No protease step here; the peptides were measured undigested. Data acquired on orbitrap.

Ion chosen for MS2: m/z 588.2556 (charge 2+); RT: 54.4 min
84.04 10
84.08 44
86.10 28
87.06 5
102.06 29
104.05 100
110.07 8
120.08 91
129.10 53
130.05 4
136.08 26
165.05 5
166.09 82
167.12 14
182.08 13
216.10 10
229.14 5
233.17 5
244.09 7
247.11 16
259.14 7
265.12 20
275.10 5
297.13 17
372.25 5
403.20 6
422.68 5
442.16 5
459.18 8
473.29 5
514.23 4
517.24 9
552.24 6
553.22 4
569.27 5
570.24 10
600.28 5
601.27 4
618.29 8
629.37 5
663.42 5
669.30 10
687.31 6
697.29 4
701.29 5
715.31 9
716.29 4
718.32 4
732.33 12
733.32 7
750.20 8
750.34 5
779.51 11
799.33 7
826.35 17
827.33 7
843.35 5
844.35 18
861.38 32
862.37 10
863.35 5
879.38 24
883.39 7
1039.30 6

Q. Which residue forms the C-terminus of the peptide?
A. It is phenylalanine (F).

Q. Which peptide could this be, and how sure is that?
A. EYKNTNEMF (secure, 99%)

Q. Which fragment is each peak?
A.
  166.09 y1
  297.13 y2
  883.39 y7
  750.34 b6
  879.38 b7
  275.10 b2-H2O
  403.20 b3-H2O
  517.24 b4-H2O
  618.29 b5-H2O
  732.33 b6-H2O
  733.32 b6-NH3
  861.38 b7-H2O
  862.37 b7-NH3
  102.06 a1
  265.12 a2
  216.10 internal-NT
  244.09 internal-NE
  459.18 internal-NTNE
  84.04 imm E-H2O
  84.08 imm K-NH3
  87.06 imm N
  104.05 imm M
  120.08 imm F
  136.08 imm Y

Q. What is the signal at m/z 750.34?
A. Peak m/z 750.34 -> b6: the first 6 residues (EYKNTN), charge 1+.

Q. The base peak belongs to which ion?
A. You are looking at imm M at m/z 104.05, which corresponds to the immonium ion of methionine.